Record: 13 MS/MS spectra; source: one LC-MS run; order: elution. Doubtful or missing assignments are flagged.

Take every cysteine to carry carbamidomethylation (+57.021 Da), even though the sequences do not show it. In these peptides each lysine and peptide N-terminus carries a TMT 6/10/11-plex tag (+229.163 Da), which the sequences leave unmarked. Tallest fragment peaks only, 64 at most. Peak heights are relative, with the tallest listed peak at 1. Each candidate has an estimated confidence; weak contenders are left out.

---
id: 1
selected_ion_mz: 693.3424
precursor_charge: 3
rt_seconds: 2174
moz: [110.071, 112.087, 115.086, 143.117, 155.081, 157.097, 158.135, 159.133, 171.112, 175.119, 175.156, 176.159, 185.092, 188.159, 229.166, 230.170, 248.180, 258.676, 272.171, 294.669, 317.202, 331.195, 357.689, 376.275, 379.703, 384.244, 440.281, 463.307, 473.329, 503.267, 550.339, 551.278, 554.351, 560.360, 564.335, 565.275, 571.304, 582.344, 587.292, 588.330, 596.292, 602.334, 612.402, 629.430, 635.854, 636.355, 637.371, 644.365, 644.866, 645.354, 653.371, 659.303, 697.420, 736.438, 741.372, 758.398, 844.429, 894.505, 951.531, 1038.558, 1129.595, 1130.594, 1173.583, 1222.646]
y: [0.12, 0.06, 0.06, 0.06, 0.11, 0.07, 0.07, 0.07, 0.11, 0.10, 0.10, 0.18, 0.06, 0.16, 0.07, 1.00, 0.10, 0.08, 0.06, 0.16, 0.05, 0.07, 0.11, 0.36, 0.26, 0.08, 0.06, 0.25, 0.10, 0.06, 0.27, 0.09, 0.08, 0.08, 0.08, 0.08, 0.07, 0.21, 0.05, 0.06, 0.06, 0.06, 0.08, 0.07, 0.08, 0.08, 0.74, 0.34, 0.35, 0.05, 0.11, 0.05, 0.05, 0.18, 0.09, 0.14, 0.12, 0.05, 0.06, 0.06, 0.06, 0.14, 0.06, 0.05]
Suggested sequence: SRDTS[Phospho]PSSGSAVSSSK (fairly high) / SRDT[Phospho]SPSSGSAVSSSK (very low)
Same sequence; the site is what is uncertain.
Molecular formula: C75[13C]8H143N22[15N]2O35P
Theoretical neutral mass: 2077.0094 Da
Protein match: Periphilin-1 (PPHLN1, Q8NEY8)
Location: 201-216
Fragment ions (best match):
cleaved tag	230.170
y4	637.371
y1	376.275
y3	550.339
b5-H3PO4++	379.703
y2	463.307
y5	736.438
b3++	294.669
b5-H3PO4	758.398
b3-NH3	571.304
y8	951.531
imm. R-NH3	112.087
y9	1038.558
b3	588.330
b10-H3PO4++	587.292
y7	894.505
y11	1222.646
b1	317.202

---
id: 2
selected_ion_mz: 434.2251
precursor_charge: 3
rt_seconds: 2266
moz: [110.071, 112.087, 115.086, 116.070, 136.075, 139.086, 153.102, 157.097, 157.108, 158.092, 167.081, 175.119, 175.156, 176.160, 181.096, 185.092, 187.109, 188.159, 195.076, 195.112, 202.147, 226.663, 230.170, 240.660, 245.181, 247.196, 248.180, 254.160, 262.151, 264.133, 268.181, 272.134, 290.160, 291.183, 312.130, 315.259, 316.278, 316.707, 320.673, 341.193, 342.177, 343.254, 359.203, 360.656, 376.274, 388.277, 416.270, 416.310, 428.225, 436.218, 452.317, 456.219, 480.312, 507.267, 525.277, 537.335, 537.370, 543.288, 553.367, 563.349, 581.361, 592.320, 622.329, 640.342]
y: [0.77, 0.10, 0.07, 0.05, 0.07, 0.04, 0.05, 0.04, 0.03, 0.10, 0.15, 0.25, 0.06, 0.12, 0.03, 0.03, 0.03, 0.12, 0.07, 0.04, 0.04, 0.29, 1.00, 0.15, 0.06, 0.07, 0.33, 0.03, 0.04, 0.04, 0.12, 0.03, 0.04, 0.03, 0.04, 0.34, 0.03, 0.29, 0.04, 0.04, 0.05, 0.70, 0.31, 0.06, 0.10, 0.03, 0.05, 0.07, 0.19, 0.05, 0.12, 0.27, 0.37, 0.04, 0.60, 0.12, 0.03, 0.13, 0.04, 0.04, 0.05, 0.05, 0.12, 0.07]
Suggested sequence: LHTPPS[Phospho]PSR (high)
Molecular formula: C51[13C]4H91N15[15N]O18P
Theoretical neutral mass: 1299.6539 Da
Protein match: CCR4-NOT transcription complex subunit 2 (CNOT2, Q9NZN8)
Location: 121-129
Fragment ions:
cleaved tag	230.170
imm. H	110.071
b1	343.254
y5-H3PO4	525.277
b2	480.312
a1	315.259
y3	359.203
y1	175.119
parent-H2O+++	428.225
b2++	240.660
int(PS-H2O)	167.081
y6-H3PO4	622.329
a2	452.317
imm. R-NH3	112.087
y1-NH3	158.092
y6++	360.656
y3-NH3	342.177
b3	581.361
y5++	312.130
b3-H2O	563.349
y2	262.151
a3	553.367
int(PP)	195.112
y3-H2O	341.193
int(PS-CO)	157.097
y1-H2O	157.108
b3++	291.183
int(PS)	185.092

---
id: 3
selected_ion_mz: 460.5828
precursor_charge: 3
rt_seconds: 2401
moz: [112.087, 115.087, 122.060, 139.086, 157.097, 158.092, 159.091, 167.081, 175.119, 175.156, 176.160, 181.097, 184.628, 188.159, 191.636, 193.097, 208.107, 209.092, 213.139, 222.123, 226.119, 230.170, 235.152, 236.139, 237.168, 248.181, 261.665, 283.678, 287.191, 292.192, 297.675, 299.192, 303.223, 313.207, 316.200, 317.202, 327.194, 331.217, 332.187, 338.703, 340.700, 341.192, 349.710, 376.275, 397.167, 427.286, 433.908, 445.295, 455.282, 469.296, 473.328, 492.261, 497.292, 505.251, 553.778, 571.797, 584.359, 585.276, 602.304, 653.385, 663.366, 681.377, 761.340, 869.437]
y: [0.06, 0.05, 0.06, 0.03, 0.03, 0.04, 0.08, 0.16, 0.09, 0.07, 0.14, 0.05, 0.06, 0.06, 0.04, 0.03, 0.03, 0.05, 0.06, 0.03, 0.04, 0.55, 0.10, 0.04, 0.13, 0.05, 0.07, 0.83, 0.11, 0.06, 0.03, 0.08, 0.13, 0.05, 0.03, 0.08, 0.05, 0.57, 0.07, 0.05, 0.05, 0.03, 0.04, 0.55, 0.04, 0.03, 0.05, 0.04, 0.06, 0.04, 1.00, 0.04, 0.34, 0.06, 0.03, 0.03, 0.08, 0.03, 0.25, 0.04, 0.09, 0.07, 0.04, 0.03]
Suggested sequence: SPAPASS[Phospho]PK (medium) / SPAPAS[Phospho]SPK (very low)
Same sequence; the site is what is uncertain.
Protein match: Splicing factor, arginine/serine-rich 19 (SCAF1, Q9H7N4)
Location: 719-727
Fragment ions (best match):
y2	473.328
cleaved tag	230.170
y1	376.275
y2++	237.168
b1	317.202
b5	653.385

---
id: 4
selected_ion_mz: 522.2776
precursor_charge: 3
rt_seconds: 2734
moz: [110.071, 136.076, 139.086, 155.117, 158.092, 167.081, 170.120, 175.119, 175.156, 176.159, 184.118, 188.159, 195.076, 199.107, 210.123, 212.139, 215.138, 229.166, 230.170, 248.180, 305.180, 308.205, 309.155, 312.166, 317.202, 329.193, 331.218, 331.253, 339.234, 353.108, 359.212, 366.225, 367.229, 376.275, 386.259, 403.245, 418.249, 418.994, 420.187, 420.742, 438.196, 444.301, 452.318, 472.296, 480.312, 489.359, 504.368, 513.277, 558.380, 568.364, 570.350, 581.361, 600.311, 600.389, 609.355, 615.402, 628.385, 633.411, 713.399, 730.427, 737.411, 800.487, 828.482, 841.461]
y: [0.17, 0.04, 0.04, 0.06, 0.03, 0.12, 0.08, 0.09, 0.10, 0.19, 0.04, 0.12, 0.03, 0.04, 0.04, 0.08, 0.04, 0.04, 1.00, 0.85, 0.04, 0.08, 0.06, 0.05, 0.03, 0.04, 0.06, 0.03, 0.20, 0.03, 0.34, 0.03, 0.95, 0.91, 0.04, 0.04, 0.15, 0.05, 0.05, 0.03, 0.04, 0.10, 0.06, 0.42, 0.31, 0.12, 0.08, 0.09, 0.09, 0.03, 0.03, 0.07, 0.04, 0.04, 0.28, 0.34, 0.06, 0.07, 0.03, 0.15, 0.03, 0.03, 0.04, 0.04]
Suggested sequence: HLEQN[Deamidated]GS[Phospho]LK (fairly high)
Molecular formula: C59[13C]8H112N15[15N]2O23P
Theoretical neutral mass: 1563.8064 Da
Protein match: E3 ubiquitin-protein ligase RNF169 (RNF169, Q8NCN4)
Location: 630-638
Fragment ions:
cleaved tag	230.170
b1	367.229
y1	376.275
y4-H3PO4	615.402
b2	480.312
b3	609.355
a1	339.234
imm. H	110.071
y5-H3PO4	730.427
y2	489.359
y3-H3PO4	558.380
y4-H3PO4++	308.205
a3	581.361
a2	452.318
b1++	184.118
b3++	305.180
b4	737.411

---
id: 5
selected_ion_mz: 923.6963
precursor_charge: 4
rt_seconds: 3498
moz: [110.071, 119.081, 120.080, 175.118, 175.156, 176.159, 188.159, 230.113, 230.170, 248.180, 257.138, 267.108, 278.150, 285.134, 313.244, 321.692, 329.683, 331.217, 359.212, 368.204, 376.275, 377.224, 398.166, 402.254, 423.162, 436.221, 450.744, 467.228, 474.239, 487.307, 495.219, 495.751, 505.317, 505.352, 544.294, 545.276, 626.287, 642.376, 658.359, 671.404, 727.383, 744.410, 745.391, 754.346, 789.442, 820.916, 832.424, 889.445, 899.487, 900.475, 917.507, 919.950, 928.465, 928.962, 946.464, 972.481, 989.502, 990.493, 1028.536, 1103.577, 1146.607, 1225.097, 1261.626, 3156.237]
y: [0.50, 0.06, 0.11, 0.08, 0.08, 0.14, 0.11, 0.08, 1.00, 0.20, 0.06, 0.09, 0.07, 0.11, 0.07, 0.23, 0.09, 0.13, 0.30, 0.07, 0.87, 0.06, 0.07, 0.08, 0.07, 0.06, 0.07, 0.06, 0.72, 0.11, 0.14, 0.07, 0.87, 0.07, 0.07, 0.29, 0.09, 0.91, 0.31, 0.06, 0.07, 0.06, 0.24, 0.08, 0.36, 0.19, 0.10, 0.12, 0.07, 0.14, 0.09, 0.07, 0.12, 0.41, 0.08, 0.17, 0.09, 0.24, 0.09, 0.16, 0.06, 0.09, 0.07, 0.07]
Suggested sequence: EN[Deamidated]ALSS[Phospho]GTLQEEQRTPPPGQDTQQFHEK (fairly high)
Molecular formula: C148[13C]8H246N41[15N]2O58P
Theoretical neutral mass: 3690.7569 Da
Protein match: A-kinase anchor protein 13 (AKAP13, Q12802)
Location: 939-966
Fragment ions:
cleaved tag	230.170
y3	642.376
y2	505.317
y1	376.275
b2	474.239
imm. H	110.071
b15-H3PO4++	928.962
y4	789.442
b4	658.359
b1	359.212
b3	545.276
b5	745.391
y3++	321.692
y12++	820.916
b8-H3PO4	972.481
y5-NH3	900.475
int(PPGQD)	495.219
a1	331.217
int(FH)	285.134
y2-H2O	487.307
imm. F	120.080
y15-NH3++	989.502
int(HE)	267.108
y5	917.507
y6-NH3	1028.536
int(TQ)	230.113
y5-NH3++	450.744
int(PGQD)	398.166
b5-H2O	727.383
y8	1261.626
y5-H2O	899.487
int(FH-CO)	257.138
y7	1146.607

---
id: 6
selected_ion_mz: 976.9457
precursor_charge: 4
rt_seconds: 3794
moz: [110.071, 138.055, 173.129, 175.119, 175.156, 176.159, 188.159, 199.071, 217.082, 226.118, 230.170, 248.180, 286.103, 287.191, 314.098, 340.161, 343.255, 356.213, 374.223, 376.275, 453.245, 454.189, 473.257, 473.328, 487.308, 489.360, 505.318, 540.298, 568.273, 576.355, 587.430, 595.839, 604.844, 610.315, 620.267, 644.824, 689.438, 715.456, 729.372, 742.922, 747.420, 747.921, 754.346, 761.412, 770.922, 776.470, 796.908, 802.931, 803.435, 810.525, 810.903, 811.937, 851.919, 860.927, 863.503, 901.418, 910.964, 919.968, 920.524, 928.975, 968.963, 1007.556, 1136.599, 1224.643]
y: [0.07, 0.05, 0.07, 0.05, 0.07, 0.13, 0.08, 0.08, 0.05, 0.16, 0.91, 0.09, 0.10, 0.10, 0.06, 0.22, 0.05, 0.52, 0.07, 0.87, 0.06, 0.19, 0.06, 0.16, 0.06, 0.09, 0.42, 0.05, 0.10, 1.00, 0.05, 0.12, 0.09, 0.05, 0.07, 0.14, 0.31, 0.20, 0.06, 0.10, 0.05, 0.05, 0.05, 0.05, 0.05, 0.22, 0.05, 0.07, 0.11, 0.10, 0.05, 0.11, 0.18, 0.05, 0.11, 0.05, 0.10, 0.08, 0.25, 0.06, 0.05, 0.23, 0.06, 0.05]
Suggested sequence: GS[Phospho]PSHSKS[Phospho]PAYTPQNLDS[Phospho]ESESGSSIAEK (very low) / GS[Phospho]PSHSKS[Phospho]PAYTPQNLDSES[Phospho]ESGSSIAEK (very low) / GS[Phospho]PSHSKS[Phospho]PAYT[Phospho]PQNLDSESESGSSIAEK (very low)
Same sequence; the site is what is uncertain.
Fragment ions (best match):
y3	576.355
cleaved tag	230.170
y1	376.275
b2-H3PO4	356.213
y2	505.318
y4	689.438
y7	920.524
y8	1007.556
y5	776.470
int(PQN)	340.161
b2	454.189
int(PQ)	226.118
b8-H3PO4++	644.824
y6	863.503
b1	287.191
int(PQNLD)	568.273
int(ES-H2O)	199.071
b4-H2O	620.267
imm. H	110.071
y9	1136.599
int(PQNL)	453.245
y2-H2O	487.308
b7++	610.315
b12-H3PO4++	860.927
int(ES)	217.082
b4-H3PO4	540.298

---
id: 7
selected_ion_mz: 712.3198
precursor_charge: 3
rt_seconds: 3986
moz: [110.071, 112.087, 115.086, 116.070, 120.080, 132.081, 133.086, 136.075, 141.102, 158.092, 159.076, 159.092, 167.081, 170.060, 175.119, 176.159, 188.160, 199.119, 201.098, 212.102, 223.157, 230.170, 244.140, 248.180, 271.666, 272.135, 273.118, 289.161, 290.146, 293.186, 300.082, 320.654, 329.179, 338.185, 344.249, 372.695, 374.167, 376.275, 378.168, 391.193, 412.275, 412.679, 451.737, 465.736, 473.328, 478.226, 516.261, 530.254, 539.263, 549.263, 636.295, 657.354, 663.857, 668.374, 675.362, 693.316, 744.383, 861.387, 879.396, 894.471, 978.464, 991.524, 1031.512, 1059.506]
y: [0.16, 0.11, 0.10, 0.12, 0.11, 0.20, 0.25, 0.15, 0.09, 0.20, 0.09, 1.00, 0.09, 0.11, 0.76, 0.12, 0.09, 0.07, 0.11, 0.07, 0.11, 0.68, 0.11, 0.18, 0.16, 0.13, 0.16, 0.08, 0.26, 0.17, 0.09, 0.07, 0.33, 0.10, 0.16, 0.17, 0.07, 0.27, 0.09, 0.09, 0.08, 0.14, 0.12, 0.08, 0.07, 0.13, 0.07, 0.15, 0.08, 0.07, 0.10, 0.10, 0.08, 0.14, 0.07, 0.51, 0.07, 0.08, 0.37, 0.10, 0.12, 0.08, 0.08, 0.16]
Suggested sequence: RSSDSWEVWGS[Phospho]ASTN[Deamidated]R (very low) / RSS[Phospho]DSWEVWGSASTNR picked at isotope +1 (very low) / RS[Phospho]SDSWEVWGSASTNR picked at isotope +1 (very low)
Fragment ions (best match):
imm. W	159.092
y1	175.119
cleaved tag	230.170
b4-H2O++	329.179
y2	290.146
y1-NH3	158.092
b5-H2O++	372.695
b7-H2O	1059.506
b3-H2O++	271.666
y2-NH3	273.118
b7-H2O++	530.254
y2-H2O	272.135
y4	478.226
imm. R-NH3	112.087
b4++	338.185
b4-H2O	657.354
y3	391.193
int(AS)	159.076
b6-H2O++	465.736
b7++	539.263
y8-H3PO4	861.387
y5	549.263
b4	675.362
y3-NH3	374.167
b5-H2O	744.383

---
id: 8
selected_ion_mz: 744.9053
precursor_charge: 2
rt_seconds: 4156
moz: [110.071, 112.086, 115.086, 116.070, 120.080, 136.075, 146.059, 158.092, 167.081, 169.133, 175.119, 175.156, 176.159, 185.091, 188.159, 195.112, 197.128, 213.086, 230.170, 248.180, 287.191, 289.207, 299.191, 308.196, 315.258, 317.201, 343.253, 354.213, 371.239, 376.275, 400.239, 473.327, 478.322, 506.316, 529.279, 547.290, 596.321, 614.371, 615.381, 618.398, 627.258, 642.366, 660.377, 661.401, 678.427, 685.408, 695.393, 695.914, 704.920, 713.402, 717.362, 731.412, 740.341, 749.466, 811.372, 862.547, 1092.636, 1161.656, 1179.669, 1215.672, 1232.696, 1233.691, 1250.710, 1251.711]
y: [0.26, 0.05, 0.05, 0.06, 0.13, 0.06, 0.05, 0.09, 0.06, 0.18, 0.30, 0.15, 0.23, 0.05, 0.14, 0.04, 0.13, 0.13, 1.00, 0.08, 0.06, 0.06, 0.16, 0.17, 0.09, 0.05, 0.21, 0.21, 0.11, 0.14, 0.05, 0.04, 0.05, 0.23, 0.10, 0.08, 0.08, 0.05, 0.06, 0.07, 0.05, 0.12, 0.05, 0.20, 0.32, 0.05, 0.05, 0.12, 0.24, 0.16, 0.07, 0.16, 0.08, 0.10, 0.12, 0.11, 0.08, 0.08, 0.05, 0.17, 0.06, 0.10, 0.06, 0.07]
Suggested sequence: S[Phospho]TELAPPLPVR (fairly high) / ST[Phospho]ELAPPLPVR (very low)
Same sequence; the site is what is uncertain.
Molecular formula: C61[13C]4H111N15[15N]O21P
Theoretical neutral mass: 1487.7952 Da
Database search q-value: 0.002
Protein match: Dedicator of cytokinesis protein 5 (DOCK5, Q9H7D0)
Location: 1834-1844
Fragment ions (best match):
cleaved tag	230.170
y6	678.427
y1	175.119
y3-NH3	354.213
y6-NH3	661.401
int(PPL)	308.196
b5-H3PO4	713.402
b4-H3PO4	642.366
b5	811.372
parent-H3PO4++	695.914
y8	862.547
y3	371.239
y7	749.466
b3-H3PO4	529.279
y1-NH3	158.092
b4	740.341
y10	1092.636
b3	627.258
imm. R-NH3	112.086
b2-H3PO4	400.239

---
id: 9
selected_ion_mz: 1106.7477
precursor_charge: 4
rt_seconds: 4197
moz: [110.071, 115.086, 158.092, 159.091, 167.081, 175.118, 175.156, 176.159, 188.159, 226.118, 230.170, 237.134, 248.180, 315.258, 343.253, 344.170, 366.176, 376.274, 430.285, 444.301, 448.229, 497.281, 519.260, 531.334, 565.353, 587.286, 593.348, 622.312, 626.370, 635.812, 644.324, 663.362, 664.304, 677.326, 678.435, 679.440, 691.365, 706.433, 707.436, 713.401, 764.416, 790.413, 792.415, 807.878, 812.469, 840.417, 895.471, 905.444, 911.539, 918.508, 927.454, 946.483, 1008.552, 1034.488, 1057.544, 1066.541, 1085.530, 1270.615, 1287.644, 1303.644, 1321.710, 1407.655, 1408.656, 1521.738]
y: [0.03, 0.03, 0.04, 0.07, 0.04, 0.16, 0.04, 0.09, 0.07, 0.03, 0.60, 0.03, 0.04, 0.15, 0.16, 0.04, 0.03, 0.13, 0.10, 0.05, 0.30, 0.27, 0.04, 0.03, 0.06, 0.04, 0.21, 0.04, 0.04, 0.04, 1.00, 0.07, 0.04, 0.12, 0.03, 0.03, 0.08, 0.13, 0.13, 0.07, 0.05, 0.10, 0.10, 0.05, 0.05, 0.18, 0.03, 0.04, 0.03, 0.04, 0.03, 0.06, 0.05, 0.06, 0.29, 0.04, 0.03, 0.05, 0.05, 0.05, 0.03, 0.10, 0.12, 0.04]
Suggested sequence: LTSCTPGLEDEKEAS[Phospho]ENETDM[Oxidation]EDPREIQTDSWR picked at isotope +1 (low) / LTSCTPGLEDEKEASENET[Phospho]DM[Oxidation]EDPREIQTDSWR picked at isotope +1 (very low) / LTSCTPGLEDEKEAS[Phospho]EN[Deamidated]ETDM[Oxidation]EDPREIQTDSWR (very low)
Protein match: Nesprin-2 (SYNE2, Q8WXH0)
Location: 6347-6379
Fragment ions (best match):
y10++	644.324
cleaved tag	230.170
y3	448.229
b1	343.253
y1	175.118
a1	315.258
b5	792.415
b4	691.365
imm. W	159.091
y8	1034.488
b7	946.483
b2	444.301
y10-NH3	1270.615
b10	1303.644
a5	764.416
y10	1287.644
y10-NH3++	635.812
y5	664.304
y7	905.444
y9-NH3++	587.286
y1-NH3	158.092
y2-NH3	344.170
b3	531.334
b12++	895.471

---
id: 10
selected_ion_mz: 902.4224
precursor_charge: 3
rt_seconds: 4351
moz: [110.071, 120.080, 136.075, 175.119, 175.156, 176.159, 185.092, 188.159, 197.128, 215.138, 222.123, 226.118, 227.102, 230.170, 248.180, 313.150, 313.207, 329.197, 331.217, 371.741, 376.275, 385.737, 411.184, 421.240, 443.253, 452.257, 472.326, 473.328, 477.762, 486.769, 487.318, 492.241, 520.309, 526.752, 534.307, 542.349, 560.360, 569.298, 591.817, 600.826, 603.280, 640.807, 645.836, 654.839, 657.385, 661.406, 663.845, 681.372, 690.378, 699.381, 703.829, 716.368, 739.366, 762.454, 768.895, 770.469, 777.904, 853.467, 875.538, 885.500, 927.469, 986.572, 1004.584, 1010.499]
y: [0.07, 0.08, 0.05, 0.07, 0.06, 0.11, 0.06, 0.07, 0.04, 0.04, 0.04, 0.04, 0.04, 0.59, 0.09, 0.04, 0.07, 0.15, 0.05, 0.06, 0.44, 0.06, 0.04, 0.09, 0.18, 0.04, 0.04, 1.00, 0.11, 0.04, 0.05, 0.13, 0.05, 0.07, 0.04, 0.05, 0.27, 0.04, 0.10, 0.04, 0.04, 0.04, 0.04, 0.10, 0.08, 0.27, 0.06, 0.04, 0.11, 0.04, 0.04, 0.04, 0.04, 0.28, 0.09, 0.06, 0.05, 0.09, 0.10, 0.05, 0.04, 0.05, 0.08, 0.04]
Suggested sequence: TRTS[Phospho]IDS[Phospho]IDS[Phospho]GVELTTSPK (low) / TRT[Phospho]SIDS[Phospho]IDS[Phospho]GVELTTSPK (very low) / T[Phospho]RTSIDS[Phospho]IDS[Phospho]GVELTTSPK (very low)
Same sequence; the site is what is uncertain.
Protein match: Monocarboxylate transporter 7 (SLC16A6, O15403)
Location: 231-249
Fragment ions (best match):
y2	473.328
cleaved tag	230.170
y1	376.275
y5	762.454
y3	560.360
y4	661.406
b6-H3PO4++	443.253
b4-H3PO4++	329.197
b6++	492.241
y6	875.538
y7	1004.584
b4-H3PO4	657.385
b7-H3PO4++	526.752
b5-H3PO4	770.469
b5-H3PO4++	385.737
int(SP)	185.092
b1	331.217
y7-H2O	986.572
y3-H2O	542.349
b2	487.318
b6-H3PO4	885.500
int(LT)	215.138
int(LT-H2O)	197.128
b9-H3PO4++	640.807

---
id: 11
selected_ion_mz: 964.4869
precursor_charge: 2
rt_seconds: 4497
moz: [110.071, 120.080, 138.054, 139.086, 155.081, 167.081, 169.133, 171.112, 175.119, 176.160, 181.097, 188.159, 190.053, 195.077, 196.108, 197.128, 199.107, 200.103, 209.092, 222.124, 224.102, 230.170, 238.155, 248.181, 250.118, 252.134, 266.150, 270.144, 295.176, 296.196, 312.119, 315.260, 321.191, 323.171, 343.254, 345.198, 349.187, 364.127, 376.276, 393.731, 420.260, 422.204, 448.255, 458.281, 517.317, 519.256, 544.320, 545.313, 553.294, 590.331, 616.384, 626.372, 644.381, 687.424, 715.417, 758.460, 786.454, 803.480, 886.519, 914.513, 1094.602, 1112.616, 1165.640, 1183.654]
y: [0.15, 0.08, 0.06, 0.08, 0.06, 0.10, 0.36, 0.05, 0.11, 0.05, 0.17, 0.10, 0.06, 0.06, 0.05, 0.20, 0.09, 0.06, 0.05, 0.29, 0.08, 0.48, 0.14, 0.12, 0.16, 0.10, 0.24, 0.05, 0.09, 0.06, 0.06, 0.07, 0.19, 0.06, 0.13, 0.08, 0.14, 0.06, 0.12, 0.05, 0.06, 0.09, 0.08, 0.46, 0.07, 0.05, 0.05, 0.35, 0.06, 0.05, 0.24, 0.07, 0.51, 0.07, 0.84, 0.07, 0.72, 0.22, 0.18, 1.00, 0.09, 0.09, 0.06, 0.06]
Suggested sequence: IDSVAAQPTATS[Phospho]PVVY (low) / IDSVAAQPTATSPVVY[Phospho] (low)
Same sequence; the site is what is uncertain.
Protein match: Nuclear pore complex protein Nup153 (NUP153, P49790)
Location: 622-637
Fragment ions (best match):
b7	914.513
b5	715.417
b6	786.454
b4	644.381
cleaved tag	230.170
b2	458.281
int(PV-CO)	169.133
b3	545.313
a4	616.384
int(PV)	197.128
a7	886.519
int(PT-H2O)	181.097
b1	343.254
int(PTA-H2O)	252.134
int(PT)	199.107
b9	1112.616
b9-H2O	1094.602
a3	517.317
b4-H2O	626.372
a6	758.460
a1	315.260
a5	687.424
int(S[Phospho]PV)	364.127
b10	1183.654
b10-H2O	1165.640
int(PVV)	296.196
int(AQ)	200.103
int(PTA)	270.144
int(VA)	171.112

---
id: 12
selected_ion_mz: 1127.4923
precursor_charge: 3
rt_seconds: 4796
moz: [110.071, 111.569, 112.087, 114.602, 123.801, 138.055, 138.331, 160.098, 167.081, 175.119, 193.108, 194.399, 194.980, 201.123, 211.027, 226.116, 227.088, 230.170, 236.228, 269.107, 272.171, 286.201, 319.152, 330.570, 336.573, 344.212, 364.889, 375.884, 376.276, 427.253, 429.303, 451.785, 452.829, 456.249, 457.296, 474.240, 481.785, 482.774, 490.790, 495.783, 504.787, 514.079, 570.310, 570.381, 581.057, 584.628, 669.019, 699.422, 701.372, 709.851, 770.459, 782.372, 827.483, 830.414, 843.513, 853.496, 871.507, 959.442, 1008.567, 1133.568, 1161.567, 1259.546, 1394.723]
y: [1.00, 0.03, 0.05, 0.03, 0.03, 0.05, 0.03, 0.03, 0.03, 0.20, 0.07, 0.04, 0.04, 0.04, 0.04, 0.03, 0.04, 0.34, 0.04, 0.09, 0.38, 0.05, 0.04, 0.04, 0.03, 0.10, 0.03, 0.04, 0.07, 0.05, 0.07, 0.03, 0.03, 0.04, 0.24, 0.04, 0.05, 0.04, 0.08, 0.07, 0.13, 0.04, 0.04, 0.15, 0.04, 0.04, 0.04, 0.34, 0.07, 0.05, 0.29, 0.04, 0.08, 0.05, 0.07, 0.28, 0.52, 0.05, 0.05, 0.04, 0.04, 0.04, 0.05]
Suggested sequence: NIIEATHMYDNAAEACSTTEEVFNS[Phospho]PR picked at isotope +1 (high)
Molecular formula: C136[13C]4H217N37[15N]O53PS2
Theoretical neutral mass: 3378.4737 Da
Protein match: Rho GTPase-activating protein 35 (ARHGAP35, Q9NRY4)
Location: 946-972
Fragment ions:
imm. H	110.071
b6	871.507
y2	272.171
b4	699.422
cleaved tag	230.170
b5	770.459
b6-H2O	853.496
b2	457.296
y1	175.119
b3	570.381
b7++	504.787
b1	344.212
int(HM)	269.107
a2	429.303
b7-H2O++	495.783
y6-H3PO4	701.372
a6	843.513
imm. R-NH3	112.087
int(IIEA)	427.253
b7	1008.567
y7-H3PO4	830.414
b8++	570.310

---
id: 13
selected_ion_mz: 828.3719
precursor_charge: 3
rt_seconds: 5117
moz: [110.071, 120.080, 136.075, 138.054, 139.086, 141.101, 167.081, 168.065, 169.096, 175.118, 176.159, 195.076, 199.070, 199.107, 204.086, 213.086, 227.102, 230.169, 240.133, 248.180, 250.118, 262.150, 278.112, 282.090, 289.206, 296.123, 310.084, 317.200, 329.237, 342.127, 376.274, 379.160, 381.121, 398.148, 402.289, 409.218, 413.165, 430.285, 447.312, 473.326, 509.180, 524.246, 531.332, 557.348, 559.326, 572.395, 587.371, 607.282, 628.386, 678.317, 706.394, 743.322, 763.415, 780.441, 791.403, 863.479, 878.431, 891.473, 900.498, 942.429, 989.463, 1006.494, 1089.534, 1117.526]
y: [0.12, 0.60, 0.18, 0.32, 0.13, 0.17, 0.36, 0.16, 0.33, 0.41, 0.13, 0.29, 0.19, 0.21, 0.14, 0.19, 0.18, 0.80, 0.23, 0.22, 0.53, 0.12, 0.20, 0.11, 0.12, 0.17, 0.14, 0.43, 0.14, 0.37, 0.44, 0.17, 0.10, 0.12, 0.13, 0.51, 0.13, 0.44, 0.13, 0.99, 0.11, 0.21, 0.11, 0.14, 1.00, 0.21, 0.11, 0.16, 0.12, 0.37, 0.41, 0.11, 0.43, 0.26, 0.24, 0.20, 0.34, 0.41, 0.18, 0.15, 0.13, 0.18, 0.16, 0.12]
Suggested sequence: SIEFGQES[Phospho]PEQSLAM[Oxidation]DFSR (high)
Molecular formula: C100[13C]4H161N25[15N]O40PS
Theoretical neutral mass: 2482.0926 Da
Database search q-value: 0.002
Protein match: Microtubule-associated protein 1B (MAP1B, P46821)
Location: 1646-1664
Fragment ions:
b3	559.326
cleaved tag	230.169
imm. F	120.080
y3	409.218
b2	430.285
b1	317.200
b5	763.415
y1	175.118
b4	706.394
b6	891.473
y6-CH4SO	678.317
y8-CH4SO	878.431
y7-CH4SO	791.403
y4	524.246
a6	863.479
y9-CH4SO	1006.494
y5-CH4SO	607.282
b8-H3PO4	1089.534
y8	942.429
a2	402.289
y2	262.150
a1	289.206
a3	531.332

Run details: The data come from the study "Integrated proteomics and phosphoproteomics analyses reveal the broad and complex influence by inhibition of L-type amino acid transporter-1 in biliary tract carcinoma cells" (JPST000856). The sample was taken from Homo sapiens. The sample: strain: KKU-100; material: biliary tract cancer cells; extract: IMAC phosphopeptide enrichment. Proteolytic enzyme: trypsin. The instrument used was Q Exactive.